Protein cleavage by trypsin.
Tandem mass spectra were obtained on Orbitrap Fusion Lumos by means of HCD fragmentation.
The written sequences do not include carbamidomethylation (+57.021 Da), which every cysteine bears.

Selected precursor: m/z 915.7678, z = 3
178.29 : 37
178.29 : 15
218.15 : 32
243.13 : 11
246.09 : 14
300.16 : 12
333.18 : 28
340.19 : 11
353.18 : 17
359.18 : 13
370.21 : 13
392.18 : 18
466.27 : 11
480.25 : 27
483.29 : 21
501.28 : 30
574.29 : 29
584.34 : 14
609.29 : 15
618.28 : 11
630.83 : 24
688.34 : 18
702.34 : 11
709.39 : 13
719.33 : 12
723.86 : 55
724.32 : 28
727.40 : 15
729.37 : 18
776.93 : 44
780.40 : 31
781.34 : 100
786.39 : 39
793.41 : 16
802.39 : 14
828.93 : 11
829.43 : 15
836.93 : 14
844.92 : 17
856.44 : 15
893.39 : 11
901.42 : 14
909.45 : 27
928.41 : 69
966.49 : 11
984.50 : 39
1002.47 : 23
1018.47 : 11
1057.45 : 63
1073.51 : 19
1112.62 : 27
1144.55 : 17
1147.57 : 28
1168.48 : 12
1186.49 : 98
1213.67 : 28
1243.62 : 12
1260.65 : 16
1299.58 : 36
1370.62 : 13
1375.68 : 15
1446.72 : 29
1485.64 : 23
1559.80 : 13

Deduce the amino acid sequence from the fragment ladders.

The precursor at m/z 915.7678, charge 3+, has a neutral mass of 2744.282 Da.

The y ions, taken from the C-terminus, build up from water plus a proton (19.018):
y2 218.15: +199.13 = possibly A + K
y3 333.18: +115.03 = D
y4 480.25: +147.07 = F
y5 609.29: +129.04 = E
y6 724.32: +115.03 = D
y7 781.34: +57.02 = G
y8 928.41: +147.07 = F
y9 1057.45: +129.04 = E
y10 1186.49: +129.04 = E
y11 1299.58: +113.09 = L/I
y12 1370.62: +71.04 = A
y13 1485.64: +115.02 = D
The last y ion falls 1259.65 short of MH+, which corresponds to a stretch of undetermined residues

b ladder from the N-terminus, baseline proton = 1.007:
b(n) 370.21: +369.20 = a stretch of undetermined residues
b(n) 483.29: +113.08 = L/I
b(n) 584.34: +101.05 = T
b(n) 727.40: +143.06 = E(+14.02)
b(n) 856.44: +129.04 = E
b(n) 984.50: +128.06 = Q
b(n) 1147.57: +163.07 = Y
b(n) 1260.65: +113.08 = L/I
b(n) 1375.68: +115.03 = D
b(n) 1446.72: +71.04 = A
b(n) 1559.80: +113.08 = L/I

Reading, N- to C-terminus: <369.20>LTE(+14.02)EQYLDALEEFGDEFD<199.13> (unresolved stretches are given as masses). Any L could be I.

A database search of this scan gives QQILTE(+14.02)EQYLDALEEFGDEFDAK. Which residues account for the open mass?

- QQI: calculated 369.201, observed 369.20
- AK: calculated 199.132, observed 199.13
The whole peptide comes to 2744.270 Da, against 2744.282 measured.

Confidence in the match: probable
Explained peaks: 218.15 (y(2)) | 243.13 (int(LE)) | 300.16 (int(LDA)) | 333.18 (y(3)) | 353.18 (b(3)-NH3) | 370.21 (b(3)) | 392.18 (int(YLD)) | 466.27 (b(4)-NH3) | 480.25 (y(4)) | 483.29 (b(4)) | 584.34 (b(5)) | 609.29 (y(5)) | 709.39 (b(6)-H2O) | 724.32 (y(6)) | 727.40 (b(6)) | 781.34 (y(7)) | 856.44 (b(7)) | 928.41 (y(8)) | 966.49 (b(8)-H2O) | 984.50 (b(8)) | 1057.45 (y(9)) | 1147.57 (b(9)) | 1168.48 (y(10)-H2O) | 1186.49 (y(10)) | 1243.62 (b(10)-NH3) | 1260.65 (b(10)) | 1299.58 (y(11)) | 1370.62 (y(12)) | 1375.68 (b(11)) | 1446.72 (b(12)) | 1485.64 (y(13)) | 1559.80 (b(13))